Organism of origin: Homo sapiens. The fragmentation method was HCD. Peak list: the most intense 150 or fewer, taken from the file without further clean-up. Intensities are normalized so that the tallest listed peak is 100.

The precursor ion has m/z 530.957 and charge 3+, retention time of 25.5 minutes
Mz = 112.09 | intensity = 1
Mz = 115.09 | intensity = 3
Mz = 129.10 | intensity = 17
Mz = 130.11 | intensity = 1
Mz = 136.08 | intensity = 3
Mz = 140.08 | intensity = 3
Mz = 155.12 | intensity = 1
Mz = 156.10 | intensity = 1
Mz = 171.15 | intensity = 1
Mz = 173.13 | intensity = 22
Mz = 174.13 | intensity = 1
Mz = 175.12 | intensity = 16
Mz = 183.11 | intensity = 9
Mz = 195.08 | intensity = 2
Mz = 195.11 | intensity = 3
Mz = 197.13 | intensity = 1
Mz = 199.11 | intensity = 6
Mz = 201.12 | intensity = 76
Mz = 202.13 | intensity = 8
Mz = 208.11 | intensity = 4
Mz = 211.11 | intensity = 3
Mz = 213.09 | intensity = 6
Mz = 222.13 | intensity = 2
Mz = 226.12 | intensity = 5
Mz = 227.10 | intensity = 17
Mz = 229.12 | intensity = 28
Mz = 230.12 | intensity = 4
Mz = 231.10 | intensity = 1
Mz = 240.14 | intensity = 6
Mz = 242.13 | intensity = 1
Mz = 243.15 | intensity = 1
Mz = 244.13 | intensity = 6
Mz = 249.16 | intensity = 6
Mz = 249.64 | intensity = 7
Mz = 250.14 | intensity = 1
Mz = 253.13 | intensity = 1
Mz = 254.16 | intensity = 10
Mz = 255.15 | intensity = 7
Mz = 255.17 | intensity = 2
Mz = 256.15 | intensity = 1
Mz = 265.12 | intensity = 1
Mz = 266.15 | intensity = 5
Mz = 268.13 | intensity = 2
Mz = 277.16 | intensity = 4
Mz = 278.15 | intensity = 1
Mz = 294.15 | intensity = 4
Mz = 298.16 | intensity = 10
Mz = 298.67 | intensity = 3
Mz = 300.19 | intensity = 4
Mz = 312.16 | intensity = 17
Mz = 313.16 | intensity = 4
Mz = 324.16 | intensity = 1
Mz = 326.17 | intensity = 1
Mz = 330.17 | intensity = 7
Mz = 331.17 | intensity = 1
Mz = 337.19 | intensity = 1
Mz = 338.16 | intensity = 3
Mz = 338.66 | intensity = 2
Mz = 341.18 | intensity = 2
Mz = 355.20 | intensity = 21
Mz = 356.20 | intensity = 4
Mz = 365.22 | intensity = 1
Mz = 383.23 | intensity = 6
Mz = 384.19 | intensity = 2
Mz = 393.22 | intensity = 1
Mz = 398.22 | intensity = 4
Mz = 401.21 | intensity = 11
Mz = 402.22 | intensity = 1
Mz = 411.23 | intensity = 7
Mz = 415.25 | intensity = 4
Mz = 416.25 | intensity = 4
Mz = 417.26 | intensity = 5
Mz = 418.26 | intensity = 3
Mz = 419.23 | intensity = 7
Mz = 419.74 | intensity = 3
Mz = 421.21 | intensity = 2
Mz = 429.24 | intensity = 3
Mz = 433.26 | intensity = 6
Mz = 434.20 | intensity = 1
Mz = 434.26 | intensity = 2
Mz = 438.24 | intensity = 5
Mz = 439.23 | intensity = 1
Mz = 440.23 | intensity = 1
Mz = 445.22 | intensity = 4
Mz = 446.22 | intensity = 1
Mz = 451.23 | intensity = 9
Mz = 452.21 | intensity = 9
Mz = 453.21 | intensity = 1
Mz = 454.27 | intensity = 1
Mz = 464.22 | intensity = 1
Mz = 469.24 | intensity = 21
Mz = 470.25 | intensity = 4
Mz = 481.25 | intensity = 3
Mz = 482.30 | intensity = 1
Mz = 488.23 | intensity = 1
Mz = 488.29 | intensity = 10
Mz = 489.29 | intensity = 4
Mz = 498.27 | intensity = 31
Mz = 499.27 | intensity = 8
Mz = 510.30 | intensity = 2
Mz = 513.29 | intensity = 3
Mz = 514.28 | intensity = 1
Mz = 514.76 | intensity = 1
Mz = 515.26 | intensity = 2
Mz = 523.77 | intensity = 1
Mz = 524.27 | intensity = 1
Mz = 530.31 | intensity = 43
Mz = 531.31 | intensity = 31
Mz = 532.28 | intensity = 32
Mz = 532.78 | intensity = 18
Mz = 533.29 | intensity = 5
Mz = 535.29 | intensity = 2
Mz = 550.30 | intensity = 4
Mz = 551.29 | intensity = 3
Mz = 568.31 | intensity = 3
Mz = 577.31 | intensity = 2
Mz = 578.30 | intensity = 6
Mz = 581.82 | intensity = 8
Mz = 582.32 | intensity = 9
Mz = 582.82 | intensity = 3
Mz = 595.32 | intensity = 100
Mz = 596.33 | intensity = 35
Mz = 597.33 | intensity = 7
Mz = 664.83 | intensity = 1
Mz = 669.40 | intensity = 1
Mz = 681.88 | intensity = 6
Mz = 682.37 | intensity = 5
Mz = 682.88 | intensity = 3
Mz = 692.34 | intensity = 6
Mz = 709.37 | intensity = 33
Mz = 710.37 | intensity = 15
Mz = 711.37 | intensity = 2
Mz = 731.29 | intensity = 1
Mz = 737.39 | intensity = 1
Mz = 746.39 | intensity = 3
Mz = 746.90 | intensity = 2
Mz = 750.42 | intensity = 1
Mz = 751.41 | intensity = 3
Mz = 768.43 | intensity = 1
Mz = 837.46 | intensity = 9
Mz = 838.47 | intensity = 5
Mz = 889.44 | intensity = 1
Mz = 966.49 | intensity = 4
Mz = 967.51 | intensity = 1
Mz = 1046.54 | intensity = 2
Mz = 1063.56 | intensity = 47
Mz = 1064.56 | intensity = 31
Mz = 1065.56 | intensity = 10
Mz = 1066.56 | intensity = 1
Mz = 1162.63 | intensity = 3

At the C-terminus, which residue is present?
Residue: arginine (R).

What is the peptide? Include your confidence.
1. VETVVPEKNPPPER 99%

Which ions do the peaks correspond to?
112.09 is immonium R-NH3 | 175.12 is y1 | 195.11 is int(PP) | 197.13 is int(VP) | 199.11 is int(PE-CO) | 201.12 is a2 | 202.13 is a2 M+1 | 211.11 is b2-H2O | 213.09 is int(ET-H2O) | 227.10 is int(PE) | 229.12 is b2 | 230.12 is b2 M+1 | 231.10 is int(ET) | 243.15 is int(KN) | 249.64 is y4++ | 250.14 is y4++ M+1 | 298.16 is y5++ | 298.67 is y5++ M+1 | 300.19 is int(TVV) | 312.16 is b3-H2O | 313.16 is b3-H2O M+1 | 324.16 is int(PPE) | 326.17 is int(VPE) | 330.17 is b3 | 331.17 is b3 M+1 | 337.19 is int(PEK-H2O) | 355.20 is int(PEK) | 356.20 is int(PEK) M+1 | 384.19 is y3-NH3 | 401.21 is y3 | 411.23 is b4-H2O | 419.23 is y7++ | 419.74 is y7++ M+1 | 421.21 is int(PPPE) | 429.24 is b4 | 454.27 is int(VPEK) | 469.24 is int(PEKN) | 470.25 is int(PEKN) M+1 | 481.25 is y4-NH3 | 498.27 is y4 | 499.27 is y4 M+1 | 510.30 is b5-H2O | 523.77 is y9-NH3++ | 524.27 is y9-NH3++ M+1 | 577.31 is y5-H2O | 578.30 is y5-NH3 | 581.82 is y10++ | 582.32 is y10++ M+1 | 582.82 is y10++ M+2 | 595.32 is y5 | 596.33 is y5 M+1 | 597.33 is y5 M+2 | 681.88 is y12++ | 682.37 is y12++ M+1 | 682.88 is y12++ M+2 | 692.34 is y6-NH3 | 709.37 is y6 | 710.37 is y6 M+1 | 711.37 is y6 M+2 | 737.39 is y13-H2O++ | 746.39 is y13++ | 746.90 is y13++ M+1 | 837.46 is y7 | 838.47 is y7 M+1 | 966.49 is y8 | 1046.54 is y9-NH3 | 1063.56 is y9 | 1064.56 is y9 M+1 | 1065.56 is y9 M+2 | 1066.56 is y9 M+3 | 1162.63 is y10

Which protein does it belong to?
Tyrosine-protein kinase BTK (BTK, Q06187), residues 64 to 77.